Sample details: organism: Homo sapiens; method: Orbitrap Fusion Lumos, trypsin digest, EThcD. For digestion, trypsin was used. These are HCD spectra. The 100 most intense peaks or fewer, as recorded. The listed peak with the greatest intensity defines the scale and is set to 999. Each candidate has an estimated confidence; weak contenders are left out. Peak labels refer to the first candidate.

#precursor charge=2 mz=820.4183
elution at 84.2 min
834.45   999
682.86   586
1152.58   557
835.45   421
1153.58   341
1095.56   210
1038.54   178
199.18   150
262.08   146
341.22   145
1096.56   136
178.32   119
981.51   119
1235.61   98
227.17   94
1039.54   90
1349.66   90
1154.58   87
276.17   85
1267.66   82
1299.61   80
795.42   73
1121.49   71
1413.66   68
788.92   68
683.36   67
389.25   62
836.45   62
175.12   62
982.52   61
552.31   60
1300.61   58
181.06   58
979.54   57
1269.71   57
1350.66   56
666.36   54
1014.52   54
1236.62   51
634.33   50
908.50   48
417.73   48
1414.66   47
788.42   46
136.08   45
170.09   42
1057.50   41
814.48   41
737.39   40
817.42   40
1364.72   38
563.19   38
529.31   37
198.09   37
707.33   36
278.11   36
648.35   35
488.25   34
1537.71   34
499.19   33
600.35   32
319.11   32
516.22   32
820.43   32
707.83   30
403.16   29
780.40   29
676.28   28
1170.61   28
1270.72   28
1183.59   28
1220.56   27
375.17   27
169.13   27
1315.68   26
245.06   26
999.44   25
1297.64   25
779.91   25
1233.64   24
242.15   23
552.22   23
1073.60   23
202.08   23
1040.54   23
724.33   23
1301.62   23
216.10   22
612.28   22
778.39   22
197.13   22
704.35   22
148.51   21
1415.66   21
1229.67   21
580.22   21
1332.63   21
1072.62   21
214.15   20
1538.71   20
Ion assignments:
* 136.08 = immonium Y
* 175.12 = y1
* 199.18 = a2
* 227.17 = b2
* 262.08 = int NM[Oxidation]
* 276.17 = y2
* 278.11 = int NY
* 319.11 = int NM[Oxidation]G
* 341.22 = b3
* 375.17 = int INM[Oxidation]
* 389.25 = y3
* 417.73 = y7++
* 488.25 = b4
* 552.31 = y4
* 648.35 = y5-H2O
* 666.36 = y5
* 707.33 = y13++
* 707.83 = y13++ iso1
* 737.39 = y6
* 788.42 = prec-CH4SO++
* 788.92 = prec-CH4SO++ iso1
* 817.42 = y7-NH3
* 834.45 = y7
* 835.45 = y7 iso1
* 836.45 = y7 iso2
* 981.51 = y8
* 982.52 = y8 iso1
* 1038.54 = y9
* 1039.54 = y9 iso1
* 1040.54 = y9 iso2
* 1095.56 = y10
* 1096.56 = y10 iso1
* 1152.58 = y11
* 1153.58 = y11 iso1
* 1154.58 = y11 iso2
* 1235.61 = y12-CH4SO
* 1236.62 = y12-CH4SO iso1
* 1299.61 = y12
* 1300.61 = y12 iso1
* 1301.62 = y12 iso2
* 1349.66 = y13-CH4SO
* 1350.66 = y13-CH4SO iso1
* 1413.66 = y13
* 1414.66 = y13 iso1
* 1415.66 = y13 iso2
Top candidate: LINM[Oxidation]GGGFPANYITR
How sure: almost certain
Error: +2.0 ppm
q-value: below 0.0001
Observed mass: 1638.822 Da